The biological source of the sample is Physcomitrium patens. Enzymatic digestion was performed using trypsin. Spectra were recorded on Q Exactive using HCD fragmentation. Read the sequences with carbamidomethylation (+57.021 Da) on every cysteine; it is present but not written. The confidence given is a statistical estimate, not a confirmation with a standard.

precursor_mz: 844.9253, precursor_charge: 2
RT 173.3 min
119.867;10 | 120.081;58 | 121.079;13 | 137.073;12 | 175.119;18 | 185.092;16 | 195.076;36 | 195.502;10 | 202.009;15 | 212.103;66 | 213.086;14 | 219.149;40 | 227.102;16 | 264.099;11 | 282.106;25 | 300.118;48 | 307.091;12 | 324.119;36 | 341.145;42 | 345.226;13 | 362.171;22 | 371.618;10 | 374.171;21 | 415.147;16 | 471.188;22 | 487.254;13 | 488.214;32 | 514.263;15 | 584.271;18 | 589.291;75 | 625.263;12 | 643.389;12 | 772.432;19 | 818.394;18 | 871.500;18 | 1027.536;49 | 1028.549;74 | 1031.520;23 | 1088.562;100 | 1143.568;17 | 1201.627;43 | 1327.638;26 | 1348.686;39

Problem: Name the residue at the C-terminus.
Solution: That is arginine (R).

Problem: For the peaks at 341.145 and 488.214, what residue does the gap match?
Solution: The difference is 147.069, which corresponds to phenylalanine (F), residue mass 147.068.

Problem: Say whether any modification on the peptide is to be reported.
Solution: No, none to report.

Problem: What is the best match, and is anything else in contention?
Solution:
1. NPEFLGCVENALGIR	0.99

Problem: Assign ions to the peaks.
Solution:
120.081: imm F
175.119: y1
195.076: b2-NH3
212.103: b2
227.102: int(PE)
324.119: b3-NH3
341.145: b3
345.226: y3
374.171: int(PEF)
471.188: b4-NH3
487.254: int(PEFL)
488.214: b4
584.271: b5-NH3
643.389: y6
772.432: y7
871.500: y8
1031.520: y9
1088.562: y10
1201.627: y11

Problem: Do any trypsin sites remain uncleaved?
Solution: There are none.

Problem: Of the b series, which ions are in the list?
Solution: b2, b3 and b4.

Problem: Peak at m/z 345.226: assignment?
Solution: Assignment for m/z 345.226: y3, i.e. the last 3 residues (GIR), charge 1+.

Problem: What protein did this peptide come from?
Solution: Formate dehydrogenase, mitochondrial (LOC112293912, A0A7I4B448), residues 70 to 84.